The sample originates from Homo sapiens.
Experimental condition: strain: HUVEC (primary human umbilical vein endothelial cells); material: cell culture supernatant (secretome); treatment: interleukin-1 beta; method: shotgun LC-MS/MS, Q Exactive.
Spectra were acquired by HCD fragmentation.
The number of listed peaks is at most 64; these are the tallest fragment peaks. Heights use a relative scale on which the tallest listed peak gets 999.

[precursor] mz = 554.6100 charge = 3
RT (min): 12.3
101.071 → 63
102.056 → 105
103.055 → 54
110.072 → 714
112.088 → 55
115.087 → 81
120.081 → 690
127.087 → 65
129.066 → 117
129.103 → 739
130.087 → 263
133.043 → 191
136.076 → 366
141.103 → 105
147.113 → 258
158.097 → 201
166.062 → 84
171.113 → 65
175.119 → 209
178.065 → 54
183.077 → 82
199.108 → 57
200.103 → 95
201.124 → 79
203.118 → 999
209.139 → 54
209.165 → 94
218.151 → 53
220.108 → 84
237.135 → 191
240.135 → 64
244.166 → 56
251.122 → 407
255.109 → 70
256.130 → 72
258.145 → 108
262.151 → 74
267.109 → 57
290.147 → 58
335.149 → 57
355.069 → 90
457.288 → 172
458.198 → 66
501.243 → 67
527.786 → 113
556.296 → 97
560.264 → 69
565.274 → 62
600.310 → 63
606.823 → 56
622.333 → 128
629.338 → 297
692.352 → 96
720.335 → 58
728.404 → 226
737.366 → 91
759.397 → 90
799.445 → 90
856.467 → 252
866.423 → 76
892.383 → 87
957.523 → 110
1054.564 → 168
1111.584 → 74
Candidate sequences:
- FMGNTGPTGAVGDRGPK (99%)
Mass error: +5.4 ppm
Bond coverage: 11 of 16
Protein's organism: Homo sapiens
Residues whose order the peaks leave open: F1-M2, G3-N4, P7-T8, G12-D13, R14-G15
Ion assignments:
Imm-R-NH3	112.088
Imm-F	120.081
y1-H2O	129.103
y1-NH3	130.087
y1	147.113
y2	244.166
a2	251.122
internal TGP	256.130
y4	457.288
y11^2+	527.786
y12^2+	556.296
y13^2+	606.823
y6	629.338
y15^2+	692.352
y7	728.404
y8	799.445
y9	856.467
y11	1054.564
y12	1111.584